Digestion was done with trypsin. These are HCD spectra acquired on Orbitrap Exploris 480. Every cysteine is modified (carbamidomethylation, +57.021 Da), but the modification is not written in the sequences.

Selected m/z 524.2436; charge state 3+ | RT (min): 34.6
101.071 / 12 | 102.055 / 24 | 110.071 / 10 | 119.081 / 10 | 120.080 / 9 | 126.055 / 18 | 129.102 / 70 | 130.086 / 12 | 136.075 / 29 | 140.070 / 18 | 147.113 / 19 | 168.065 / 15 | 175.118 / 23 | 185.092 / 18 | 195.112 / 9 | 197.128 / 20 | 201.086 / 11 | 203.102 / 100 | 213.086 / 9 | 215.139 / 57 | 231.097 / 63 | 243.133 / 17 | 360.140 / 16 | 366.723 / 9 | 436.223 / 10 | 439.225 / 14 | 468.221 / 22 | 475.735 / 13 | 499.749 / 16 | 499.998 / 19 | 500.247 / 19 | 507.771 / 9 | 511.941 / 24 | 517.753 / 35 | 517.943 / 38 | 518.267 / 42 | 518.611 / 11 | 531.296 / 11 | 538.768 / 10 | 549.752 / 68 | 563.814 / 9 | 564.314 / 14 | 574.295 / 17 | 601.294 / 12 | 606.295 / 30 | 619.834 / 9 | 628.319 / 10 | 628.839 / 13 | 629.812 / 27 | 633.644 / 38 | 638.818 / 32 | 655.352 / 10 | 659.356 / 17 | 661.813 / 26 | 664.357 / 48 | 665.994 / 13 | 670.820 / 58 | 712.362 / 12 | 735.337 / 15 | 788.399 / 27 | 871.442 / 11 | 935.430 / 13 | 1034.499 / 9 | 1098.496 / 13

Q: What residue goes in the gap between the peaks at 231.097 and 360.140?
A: The gap comes to 129.043. The residue that fits is glutamate (E), residue mass 129.043.

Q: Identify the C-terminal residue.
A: R, that is, arginine.

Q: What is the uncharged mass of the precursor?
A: The m/z less the proton mass (1.00728), all multiplied by 3, is 1569.709 Da.

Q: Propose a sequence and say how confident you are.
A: TEEIYM(ox)EQNNKR
Reliability: 99%
Close rivals: none close

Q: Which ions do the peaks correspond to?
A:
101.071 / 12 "imm Q" | 102.055 / 24 "imm E" | 110.071 / 10 "?" | 119.081 / 10 "?" | 120.080 / 9 "?" | 126.055 / 18 "?" | 129.102 / 70 "?" | 130.086 / 12 "?" | 136.075 / 29 "imm Y" | 140.070 / 18 "?" | 147.113 / 19 "?" | 168.065 / 15 "?" | 175.118 / 23 "y1" | 185.092 / 18 "?" | 195.112 / 9 "?" | 197.128 / 20 "?" | 201.086 / 11 "?" | 203.102 / 100 "a2" | 213.086 / 9 "b2-H2O" | 215.139 / 57 "?" | 231.097 / 63 "b2" | 243.133 / 17 "?" | 360.140 / 16 "b3" | 366.723 / 9 "?" | 436.223 / 10 "y7-CH4SO^2" | 439.225 / 14 "?" | 468.221 / 22 "y7^2" | 475.735 / 13 "?" | 499.749 / 16 "?" | 499.998 / 19 "?" | 500.247 / 19 "?" | 507.771 / 9 "?" | 511.941 / 24 "?" | 517.753 / 35 "y8-CH4SO^2" | 517.943 / 38 "?" | 518.267 / 42 "?" | 518.611 / 11 "?" | 531.296 / 11 "y4" | 538.768 / 10 "?" | 549.752 / 68 "y8^2" | 563.814 / 9 "?" | 564.314 / 14 "?" | 574.295 / 17 "y9-CH4SO^2" | 601.294 / 12 "?" | 606.295 / 30 "y9^2" | 619.834 / 9 "?" | 628.319 / 10 "?" | 628.839 / 13 "?" | 629.812 / 27 "?" | 633.644 / 38 "?" | 638.818 / 32 "y10-CH4SO^2" | 655.352 / 10 "?" | 659.356 / 17 "y5" | 661.813 / 26 "y10-H2O^2" | 664.357 / 48 "?" | 665.994 / 13 "?" | 670.820 / 58 "y10^2" | 712.362 / 12 "?" | 735.337 / 15 "y11^2" | 788.399 / 27 "y6" | 871.442 / 11 "y7-CH4SO" | 935.430 / 13 "y7" | 1034.499 / 9 "y8-CH4SO" | 1098.496 / 13 "y8"

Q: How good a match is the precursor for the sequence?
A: With a calculated m/z of 524.2437, the error comes to -0.2 ppm.

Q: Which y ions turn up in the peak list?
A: y1, y4, y5, y6, y7, y8, y9, y10 and y11.

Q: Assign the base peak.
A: Assignment for m/z 203.102: a2, i.e. the first 2 residues (TE), charge 1+, minus CO.